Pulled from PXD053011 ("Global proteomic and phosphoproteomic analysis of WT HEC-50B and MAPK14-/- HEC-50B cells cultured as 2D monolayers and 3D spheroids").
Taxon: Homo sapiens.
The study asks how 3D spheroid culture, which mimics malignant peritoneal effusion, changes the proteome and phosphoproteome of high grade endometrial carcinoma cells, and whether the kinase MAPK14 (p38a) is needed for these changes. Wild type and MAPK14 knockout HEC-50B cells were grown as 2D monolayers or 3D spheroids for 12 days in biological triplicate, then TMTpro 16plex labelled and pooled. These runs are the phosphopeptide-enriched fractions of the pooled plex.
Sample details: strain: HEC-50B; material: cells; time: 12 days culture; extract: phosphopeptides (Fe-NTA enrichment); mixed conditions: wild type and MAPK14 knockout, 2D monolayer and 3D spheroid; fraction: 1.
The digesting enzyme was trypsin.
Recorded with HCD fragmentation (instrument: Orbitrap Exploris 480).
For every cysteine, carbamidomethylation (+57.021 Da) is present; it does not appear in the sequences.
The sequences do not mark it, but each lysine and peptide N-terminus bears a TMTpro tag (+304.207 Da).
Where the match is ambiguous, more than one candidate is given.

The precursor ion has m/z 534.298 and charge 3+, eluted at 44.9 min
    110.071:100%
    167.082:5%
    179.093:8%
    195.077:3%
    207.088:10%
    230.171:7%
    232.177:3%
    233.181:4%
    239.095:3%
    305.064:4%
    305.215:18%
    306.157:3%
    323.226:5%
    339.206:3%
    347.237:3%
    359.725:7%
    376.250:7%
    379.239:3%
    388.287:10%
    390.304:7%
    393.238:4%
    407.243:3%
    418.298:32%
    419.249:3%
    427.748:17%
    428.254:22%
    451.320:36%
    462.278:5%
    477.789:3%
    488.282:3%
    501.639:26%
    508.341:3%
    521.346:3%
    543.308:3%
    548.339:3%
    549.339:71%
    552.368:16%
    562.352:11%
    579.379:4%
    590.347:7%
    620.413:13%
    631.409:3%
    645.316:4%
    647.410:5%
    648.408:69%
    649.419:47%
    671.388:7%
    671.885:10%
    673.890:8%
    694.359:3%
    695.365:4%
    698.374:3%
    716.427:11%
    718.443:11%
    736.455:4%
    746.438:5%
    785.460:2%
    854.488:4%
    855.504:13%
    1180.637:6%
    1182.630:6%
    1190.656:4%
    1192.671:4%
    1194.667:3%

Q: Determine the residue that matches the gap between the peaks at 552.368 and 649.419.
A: Here the gap is 97.051, a match for proline (P) with its residue mass of 97.053.

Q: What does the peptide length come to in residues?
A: Length: 8 residues.

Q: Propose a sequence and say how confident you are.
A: IMVHS[Phospho]PTK [very strong, 99%]

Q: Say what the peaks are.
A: H immonium 110.071, b(2) 549.339, b(3) 648.408, y(3) 649.419, y(1) 451.320, b(1) 418.298, p-H3PO4³⁺ 501.639, y(5)-H3PO4²⁺ 428.254, intact tag 305.215, b(5)-H3PO4²⁺ 427.748, y(2) 552.368, a(3) 620.413, y(5)-H3PO4 855.504, y(4)-H3PO4 718.443, y(4)-H3PO4²⁺ 359.725, a(1) 390.304, b(5)-H3PO4 854.488, b(4)²⁺ 393.238, HS[Phospho] internal 305.064, y(3)-H2O 631.409, a(2) 521.346, y(6)-H3PO4²⁺ 477.789, y(7)-H3PO4²⁺ 543.308, b(4) 785.460

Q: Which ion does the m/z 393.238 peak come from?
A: The peak at m/z 393.238 belongs to b(4)²⁺, i.e. the first 4 residues (IMVH), charge 2+.